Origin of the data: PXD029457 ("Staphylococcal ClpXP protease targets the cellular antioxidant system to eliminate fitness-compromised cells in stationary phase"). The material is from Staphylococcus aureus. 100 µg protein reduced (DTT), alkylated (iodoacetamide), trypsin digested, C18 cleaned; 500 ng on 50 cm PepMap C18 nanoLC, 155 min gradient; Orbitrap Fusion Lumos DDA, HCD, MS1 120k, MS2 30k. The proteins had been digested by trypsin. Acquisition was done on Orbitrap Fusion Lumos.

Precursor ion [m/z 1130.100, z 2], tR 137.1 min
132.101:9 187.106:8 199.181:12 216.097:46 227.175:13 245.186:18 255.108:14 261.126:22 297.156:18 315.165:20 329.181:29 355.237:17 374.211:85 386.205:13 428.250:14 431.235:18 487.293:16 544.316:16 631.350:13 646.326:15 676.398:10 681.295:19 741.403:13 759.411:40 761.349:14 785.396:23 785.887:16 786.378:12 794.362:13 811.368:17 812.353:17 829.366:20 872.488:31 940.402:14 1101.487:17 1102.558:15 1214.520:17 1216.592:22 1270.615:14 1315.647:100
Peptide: IIM[Oxidation]LGSQIDDNVANSIVSQLL - 0.99
PTMs: oxidation on M3; Formula: C97H167N25O34S; Calculated mass: 2258.1828 Da; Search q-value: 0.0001; Protein match: ATP-dependent Clp protease proteolytic subunit (clpP, P63785); Residues: 29-49; Protein's organism: Staphylococcus aureus
Fragment ions: [(132.10, "y1"), (245.19, "y2"), (227.18, "b2"), (374.21, "b3"), (487.29, "b4"), (544.32, "b5"), (631.35, "b6"), (759.41, "b7"), (872.49, "b8"), (1102.56, "b10"), (1216.59, "b11"), (1315.65, "b12"), (355.24, "y3-H2O"), (741.40, "b7-H2O"), (199.18, "a2"), (187.11, "VS internal"), (216.10, "SQ internal"), (261.13, "IM[Oxidation] internal"), (297.16, "NSI-H2O internal"), (315.17, "NSI internal"), (329.18, "SQI internal"), (386.21, "LGSQ internal"), (428.25, "IVSQ internal"), (431.24, "IM[Oxidation]LG internal")]